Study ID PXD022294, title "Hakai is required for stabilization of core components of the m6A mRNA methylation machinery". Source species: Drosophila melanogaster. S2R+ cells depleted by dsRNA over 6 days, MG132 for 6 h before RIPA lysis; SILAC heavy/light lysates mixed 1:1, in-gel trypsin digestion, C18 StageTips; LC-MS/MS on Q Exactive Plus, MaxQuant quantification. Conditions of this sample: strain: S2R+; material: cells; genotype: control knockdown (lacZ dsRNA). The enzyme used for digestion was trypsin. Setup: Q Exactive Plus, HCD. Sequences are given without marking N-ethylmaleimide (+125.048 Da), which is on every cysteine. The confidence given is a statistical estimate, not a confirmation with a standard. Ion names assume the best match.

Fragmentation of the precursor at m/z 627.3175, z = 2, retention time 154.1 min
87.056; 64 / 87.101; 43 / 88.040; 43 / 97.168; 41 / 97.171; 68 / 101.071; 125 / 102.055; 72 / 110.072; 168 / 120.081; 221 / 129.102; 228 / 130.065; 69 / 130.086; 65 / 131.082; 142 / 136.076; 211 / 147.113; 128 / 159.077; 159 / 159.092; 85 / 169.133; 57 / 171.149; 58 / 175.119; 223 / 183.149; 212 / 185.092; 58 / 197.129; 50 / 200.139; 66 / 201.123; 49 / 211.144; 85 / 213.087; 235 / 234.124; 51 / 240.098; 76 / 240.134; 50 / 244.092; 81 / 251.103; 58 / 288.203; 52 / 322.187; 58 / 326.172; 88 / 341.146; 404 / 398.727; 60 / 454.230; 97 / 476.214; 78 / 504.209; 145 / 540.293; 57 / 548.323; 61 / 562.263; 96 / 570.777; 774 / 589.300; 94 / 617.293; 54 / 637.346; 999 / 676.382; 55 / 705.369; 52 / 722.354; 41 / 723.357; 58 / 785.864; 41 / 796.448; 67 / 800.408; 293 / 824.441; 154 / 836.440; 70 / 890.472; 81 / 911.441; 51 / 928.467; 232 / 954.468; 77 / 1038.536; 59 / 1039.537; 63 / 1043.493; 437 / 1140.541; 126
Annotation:
- Imm-D, 88.040
- Imm-Q, 101.071
- Imm-F, 120.081
- Imm-Y, 136.076
- y1, 175.119
- a2, 183.149
- int. PD-CO, 185.092
- b2, 211.144
- int. PD, 213.087
- int. DQ, 244.092
- y2, 322.187
- b3, 326.172
- int. PDQ, 341.146
- b4, 454.230
- int. PDQY, 504.209
- y4, 540.293
- y9-NH3^2, 562.263
- y9^2, 570.777
- a5, 589.300
- b5, 617.293
- y5, 637.346
- y6, 800.408
- y7-NH3, 911.441
- y7, 928.467
- y8, 1043.493
- y9, 1140.541
Shortlist: {"LPDQYPAFFR": "near certain, 99%"}
Mods: none | Calculated monoisotopic mass: 1252.6241 Da | Mass error: -2.9 ppm | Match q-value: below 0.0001 | Species: Drosophila melanogaster | Order taken from the database: A7-F8